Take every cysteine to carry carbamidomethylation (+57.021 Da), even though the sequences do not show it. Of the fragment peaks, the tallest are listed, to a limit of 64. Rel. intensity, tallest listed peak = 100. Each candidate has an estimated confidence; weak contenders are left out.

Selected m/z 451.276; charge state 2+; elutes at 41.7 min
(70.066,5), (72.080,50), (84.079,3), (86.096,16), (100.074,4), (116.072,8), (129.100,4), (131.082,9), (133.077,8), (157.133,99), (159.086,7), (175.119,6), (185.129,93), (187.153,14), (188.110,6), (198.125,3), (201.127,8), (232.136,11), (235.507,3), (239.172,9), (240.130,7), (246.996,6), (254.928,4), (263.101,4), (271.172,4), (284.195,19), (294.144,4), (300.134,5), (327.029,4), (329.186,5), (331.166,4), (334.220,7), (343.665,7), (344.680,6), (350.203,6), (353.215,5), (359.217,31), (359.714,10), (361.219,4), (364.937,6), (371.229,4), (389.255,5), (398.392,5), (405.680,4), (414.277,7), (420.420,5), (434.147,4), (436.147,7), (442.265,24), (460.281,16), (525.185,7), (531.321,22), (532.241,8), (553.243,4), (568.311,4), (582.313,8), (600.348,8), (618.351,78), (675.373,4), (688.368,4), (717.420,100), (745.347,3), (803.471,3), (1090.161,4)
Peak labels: 72.080 -> immonium V; 86.096 -> immonium L/I; 157.133 -> a2; 175.119 -> y1; 185.129 -> b2; 271.172 -> y2-NH3; 284.195 -> b3; 353.215 -> b4-H2O; 359.217 -> y7++; 371.229 -> b4; 389.255 -> y3; 442.265 -> b5; 460.281 -> y4; 531.321 -> y5; 600.348 -> y6-H2O; 618.351 -> y6; 717.420 -> y7
Ranked matches:
1. AIVSAATLR, probability 99%
Modified residues: none; Chemical formula: C39H72N12O12; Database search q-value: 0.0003; Protein match: DNA polymerase sliding clamp (dnaN, I3R107); Position in protein: 4-12; Protein's organism: Haloferax mediterranei; Measured neutral mass: 900.537 Da; Residues the ladder does not order: A1-I2, T7-L8

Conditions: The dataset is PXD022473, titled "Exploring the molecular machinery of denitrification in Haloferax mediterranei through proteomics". The sample under study is from Haloferax mediterranei ATCC 33500. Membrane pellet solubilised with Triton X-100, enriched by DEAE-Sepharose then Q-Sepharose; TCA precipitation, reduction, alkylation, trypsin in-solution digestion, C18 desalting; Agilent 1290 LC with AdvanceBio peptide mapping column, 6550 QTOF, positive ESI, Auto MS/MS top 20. Conditions of this sample: strain: R-4 (ATCC 33500); material: membrane fraction (detergent micelles); genotype: wild type; treatment: anaerobic with 50 mM nitrate (denitrifying); time: 6 days anaerobic incubation; medium: 20% salt water with 0.5% yeast extract; extract: Triton X-100 solubilised membrane proteins; method: reversed-phase peptide LC, positive ESI QTOF, Auto MS/MS. Proteins were subjected to digestion with trypsin. Fragmentation type: CID.